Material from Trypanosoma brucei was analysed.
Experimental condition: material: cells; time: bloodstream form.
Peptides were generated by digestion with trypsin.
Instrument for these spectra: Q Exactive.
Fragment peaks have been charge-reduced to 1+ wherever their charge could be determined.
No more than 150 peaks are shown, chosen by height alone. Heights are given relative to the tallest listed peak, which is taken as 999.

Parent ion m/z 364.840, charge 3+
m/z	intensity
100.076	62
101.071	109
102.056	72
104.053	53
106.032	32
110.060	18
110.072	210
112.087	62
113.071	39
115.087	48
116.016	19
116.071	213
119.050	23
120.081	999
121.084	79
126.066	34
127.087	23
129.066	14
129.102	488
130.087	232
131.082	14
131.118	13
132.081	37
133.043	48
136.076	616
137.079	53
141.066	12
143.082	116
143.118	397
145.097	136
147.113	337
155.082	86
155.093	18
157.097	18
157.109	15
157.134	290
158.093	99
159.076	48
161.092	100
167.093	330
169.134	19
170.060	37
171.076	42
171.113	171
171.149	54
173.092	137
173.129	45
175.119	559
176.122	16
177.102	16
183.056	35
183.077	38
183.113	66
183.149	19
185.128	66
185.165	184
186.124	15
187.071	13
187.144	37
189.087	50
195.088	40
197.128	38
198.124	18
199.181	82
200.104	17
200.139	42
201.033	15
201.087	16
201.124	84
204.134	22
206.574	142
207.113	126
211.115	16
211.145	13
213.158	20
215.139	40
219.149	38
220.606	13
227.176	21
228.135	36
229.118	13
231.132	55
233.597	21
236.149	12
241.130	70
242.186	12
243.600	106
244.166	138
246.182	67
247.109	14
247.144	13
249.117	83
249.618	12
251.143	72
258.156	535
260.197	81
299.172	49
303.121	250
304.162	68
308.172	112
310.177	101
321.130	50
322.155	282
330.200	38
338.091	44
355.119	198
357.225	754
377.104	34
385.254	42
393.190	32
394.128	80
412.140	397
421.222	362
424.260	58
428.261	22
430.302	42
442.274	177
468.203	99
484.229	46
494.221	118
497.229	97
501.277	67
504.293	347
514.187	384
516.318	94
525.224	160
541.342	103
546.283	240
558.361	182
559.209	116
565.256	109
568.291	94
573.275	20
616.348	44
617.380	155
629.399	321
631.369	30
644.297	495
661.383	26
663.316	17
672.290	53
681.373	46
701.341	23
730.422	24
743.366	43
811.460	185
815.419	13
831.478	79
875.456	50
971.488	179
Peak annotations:
y1 +R: 175.119
y2 +M[Oxidation]: 322.155
y3 +V: 421.222
y3^2: 211.115
y4 +F: 568.291
y5 +I: 681.373
y6 +H[Carbamidomethyl]: 875.456
b3 +GC[Carbamidomethyl]H[Carbamidomethyl]: 412.140
b3^2: 206.574
b4 +I: 525.224
b5 +F: 672.290
y1-H2O: 157.109
y1-NH3: 158.093
y2-CH4SO: 258.156
y3-CH4SO: 357.225
y4-CH4SO: 504.293
y5-CH4SO: 617.380
y6-CH4SO: 811.460
y7-CH4SO: 971.488
b3-H2O: 394.128
a4: 497.229
a5: 644.297
int. C[Carbamidomethyl]H[Carbamidomethyl]I: 468.203
immonium M: 104.053
immonium H: 110.072
immonium R-NH3: 112.087
immonium F: 120.081
immonium C(cam): 133.043
immonium F 13C: 121.084
y1 13C: 176.122
Possible identities: {"GC[Carbamidomethyl]H[Carbamidomethyl]IFVM[Oxidation]R": "85%"}
Intensity explained: 40%
Bond coverage: 6 of 7
Protein: Acetyl-CoA carboxylase, putative (Tb08.10K10.720, Q57YR7)
Protein positions: 250-257
Observed mass: 1091.498 Da